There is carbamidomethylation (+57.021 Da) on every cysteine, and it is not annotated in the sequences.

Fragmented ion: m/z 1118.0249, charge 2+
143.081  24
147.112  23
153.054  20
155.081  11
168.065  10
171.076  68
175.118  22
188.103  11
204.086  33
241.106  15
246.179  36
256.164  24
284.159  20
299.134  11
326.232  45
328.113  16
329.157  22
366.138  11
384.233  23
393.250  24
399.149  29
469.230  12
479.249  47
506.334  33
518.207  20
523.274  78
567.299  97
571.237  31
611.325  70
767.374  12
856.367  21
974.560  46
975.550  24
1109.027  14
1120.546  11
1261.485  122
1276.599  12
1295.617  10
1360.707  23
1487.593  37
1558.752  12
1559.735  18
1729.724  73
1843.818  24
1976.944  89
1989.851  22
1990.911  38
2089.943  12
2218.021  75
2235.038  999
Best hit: (ac)-TDSATANGDDRDPEIELFVK - 0.90
Calculated monoisotopic mass: 2234.0339 Da | Error: +0.6 ppm | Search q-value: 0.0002 | Measured neutral mass: 2234.035 Da | Residues the ladder does not order: T1-D2, S3-T5, A6-D9, D10-D12, P13-E14, I15-E16
Annotation: 147.112 [y1], 246.179 [y2], 393.250 [y3], 506.334 [y4], 974.560 [y8], 1360.707 [y11], 1976.944 [y18], 518.207 [b5], 1261.485 [b12], 1487.593 [b14], 1729.724 [b16], 1989.851 [b18], 328.113 [b3-18], 399.149 [b4-18], 571.237 [b6-18], 856.367 [b16-18^2], 1109.027 [parent-18^2], 2235.038 [parent], 469.230 [internal PEIE]

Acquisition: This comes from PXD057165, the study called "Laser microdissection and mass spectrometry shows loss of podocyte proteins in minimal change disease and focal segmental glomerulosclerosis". The material is from Homo sapiens. Recorded for this sample: material: kidney glomeruli (laser-microdissected, FFPE biopsy); clinical group: minimal change disease. Proteolysis was carried out with trypsin. Run on Q Exactive.